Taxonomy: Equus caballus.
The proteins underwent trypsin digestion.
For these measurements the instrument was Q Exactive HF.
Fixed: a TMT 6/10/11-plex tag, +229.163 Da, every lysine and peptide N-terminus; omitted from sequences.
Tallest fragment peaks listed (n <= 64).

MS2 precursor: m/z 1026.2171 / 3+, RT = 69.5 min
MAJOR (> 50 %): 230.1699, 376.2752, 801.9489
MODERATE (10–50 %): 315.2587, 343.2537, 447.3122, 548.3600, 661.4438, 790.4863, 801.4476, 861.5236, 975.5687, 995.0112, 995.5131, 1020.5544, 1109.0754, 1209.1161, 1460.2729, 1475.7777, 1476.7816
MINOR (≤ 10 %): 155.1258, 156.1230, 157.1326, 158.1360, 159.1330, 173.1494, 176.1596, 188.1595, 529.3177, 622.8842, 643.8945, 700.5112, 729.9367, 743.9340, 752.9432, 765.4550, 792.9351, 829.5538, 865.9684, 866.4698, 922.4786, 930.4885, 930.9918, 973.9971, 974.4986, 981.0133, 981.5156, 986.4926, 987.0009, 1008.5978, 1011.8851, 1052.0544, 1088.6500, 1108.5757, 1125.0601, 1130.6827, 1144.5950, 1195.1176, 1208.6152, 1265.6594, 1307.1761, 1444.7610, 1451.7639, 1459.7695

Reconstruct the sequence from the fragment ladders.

The precursor ion (m/z 1026.2171, charge 3+) has a neutral mass of 3075.629 Da.

The y ions, taken from the C-terminus, build up from water plus a proton (19.018):
y1 376.2752: +357.2574 = K(+229.16)
y2 447.3122: +71.0370 = A
y3 548.3600: +101.0478 = T
y4 661.4438: +113.0838 = L/I
y5 790.4863: +129.0425 = E
y6 861.5236: +71.0373 = A
y7 975.5687: +114.0451 = N
y8 1088.6500: +113.0813 = L/I
y? 1475.7777: +387.1277 = a gap of unknown composition
From the last y ion up to MH+: 1600.86 = a gap of unknown composition

b series, N-terminal residue first, counted from a proton (1.007):
b1 343.2537: +342.2464 = L/I with the terminal +229.16
b2 700.5112: +357.2575 = K(+229.16)
b3 829.5538: +129.0426 = E
b? 1130.6827: +301.1289 = a gap of unknown composition

Joining the ladders at b 1130.6827 and y 1475.7777: 471.18 = a gap of unknown composition

These steps get as far as LKE[301.1289 Da][471.18 Da][387.1277 Da]LNAELTAK, leaving the gaps open. Read L as L or I.

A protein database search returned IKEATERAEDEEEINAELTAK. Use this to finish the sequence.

301.1289: ATE, 301.127 by calculation
471.18: RAED, 471.208 by calculation
387.1277: EEE, 387.128 by calculation
The peptide's calculated mass is 3075.654 Da.

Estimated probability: 99%
Annotation: 376.2752 y1 +K; 447.3122 y2 +A; 548.3600 y3 +T; 661.4438 y4 +L; 790.4863 y5 +E; 861.5236 y6 +A; 975.5687 y7 +N; 1088.6500 y8 +I; 1475.7777 y11 +EEE; 973.9971 y15 2+; 343.2537 b1 +I; 700.5112 b2 +K; 829.5538 b3 +E; 1130.6827 b6 +ATE; 643.8945 b7 2+ +R; 743.9340 b9 2+ +AE; 801.4476 b10 2+ +D; 865.9684 b11 2+ +E; 930.4885 b12 2+ +E; 995.0112 b13 2+ +E; 1108.5757 b15 2+ +IN; 1208.6152 b17 2+ +AE; 792.9351 b10-NH3 2+; 986.4926 b13-NH3 2+; 1307.1761 b19-NH3 2+; 315.2587 a1; 1020.5544 precursor-NH3 3+; 230.1699 cleaved tag; 801.9489 b10 2+ isotope; 866.4698 b11 2+ isotope; 930.9918 b12 2+ isotope; 974.4986 y15 2+ isotope; 987.0009 b13-NH3 2+ isotope; 995.5131 b13 2+ isotope; 1109.0754 b15 2+ isotope; 1209.1161 b17 2+ isotope; 1476.7816 y11 isotope